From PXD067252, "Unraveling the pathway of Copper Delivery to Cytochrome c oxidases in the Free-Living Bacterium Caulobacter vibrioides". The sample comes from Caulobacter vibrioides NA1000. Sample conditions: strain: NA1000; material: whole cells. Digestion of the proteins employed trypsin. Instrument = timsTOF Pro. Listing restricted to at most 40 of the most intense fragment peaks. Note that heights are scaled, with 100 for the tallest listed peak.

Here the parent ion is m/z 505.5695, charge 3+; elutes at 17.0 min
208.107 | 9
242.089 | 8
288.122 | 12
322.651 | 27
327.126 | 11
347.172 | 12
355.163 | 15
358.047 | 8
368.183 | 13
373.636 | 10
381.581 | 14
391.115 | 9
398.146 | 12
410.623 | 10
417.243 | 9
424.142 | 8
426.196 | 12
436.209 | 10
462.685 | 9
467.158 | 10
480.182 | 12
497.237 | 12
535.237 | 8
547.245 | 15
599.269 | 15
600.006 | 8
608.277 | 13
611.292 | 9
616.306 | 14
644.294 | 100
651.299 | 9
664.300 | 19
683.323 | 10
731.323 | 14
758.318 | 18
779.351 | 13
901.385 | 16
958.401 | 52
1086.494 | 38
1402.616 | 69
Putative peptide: LGEEKGPC(cam)PDAADR, probability 90%
Modified residues: carbamidomethylation on C8
Molecular formula: C61H99N19O24S
Intensity explained: 44%
Taxon: Caulobacter vibrioides
Order not shown by the fragments: L1-E3, P7-C8, D10-R14
Ions assigned: 644.294: y6; 958.401: y9; 1086.494: y10; 322.651: y6++; 901.385: y8; 355.163: int PDAA; 547.245: y5; 599.269: y11-H2O++; 608.277: y11++; 436.209: b8++; 535.237: y10-NH3++